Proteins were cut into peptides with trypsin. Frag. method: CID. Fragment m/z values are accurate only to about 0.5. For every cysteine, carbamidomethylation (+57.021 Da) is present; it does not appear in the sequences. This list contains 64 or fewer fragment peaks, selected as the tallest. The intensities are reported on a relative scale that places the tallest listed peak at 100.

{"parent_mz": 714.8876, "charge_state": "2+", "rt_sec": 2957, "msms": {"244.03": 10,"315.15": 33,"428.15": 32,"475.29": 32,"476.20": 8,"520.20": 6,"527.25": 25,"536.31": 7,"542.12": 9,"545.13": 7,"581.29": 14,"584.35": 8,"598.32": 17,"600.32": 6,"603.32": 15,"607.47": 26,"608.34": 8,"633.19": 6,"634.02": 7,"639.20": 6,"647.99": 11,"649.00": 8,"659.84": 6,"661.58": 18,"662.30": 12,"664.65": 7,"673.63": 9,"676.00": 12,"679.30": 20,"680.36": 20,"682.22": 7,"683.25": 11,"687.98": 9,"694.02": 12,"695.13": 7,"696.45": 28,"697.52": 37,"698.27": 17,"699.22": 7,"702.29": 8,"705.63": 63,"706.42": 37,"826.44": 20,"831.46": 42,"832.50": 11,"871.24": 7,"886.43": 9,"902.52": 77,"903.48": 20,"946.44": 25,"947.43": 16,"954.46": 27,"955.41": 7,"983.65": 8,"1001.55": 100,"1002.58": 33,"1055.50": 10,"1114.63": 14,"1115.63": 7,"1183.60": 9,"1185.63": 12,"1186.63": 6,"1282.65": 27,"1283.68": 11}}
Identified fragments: 475.29 [y4] | 603.32 [y5] | 831.46 [y7] | 902.52 [y8] | 1001.55 [y9] | 1114.63 [y10] | 1185.63 [y11] | 244.03 [b2] | 315.15 [b3] | 428.15 [b4] | 527.25 [b5] | 598.32 [b6] | 826.44 [b8] | 954.46 [b9] | 1055.50 [b10] | 1183.60 [b11] | 1282.65 [b12] | 584.35 [y11-H2O++] | 581.29 [b6-NH3] | 705.63 [precursor-H2O++] | 476.20 [y4 13C] | 832.50 [y7 13C] | 903.48 [y8 13C] | 955.41 [b9 13C] | 1002.58 [y9 13C] | 1115.63 [y10 13C] | 1186.63 [y11 13C] | 1283.68 [b12 13C]
Interpretation: NEAIVADLQTQVK
ID confidence: confident, 99%
Close rivals: none close
Elemental formula: C61H105N17O22 | Explained intensity: 60% | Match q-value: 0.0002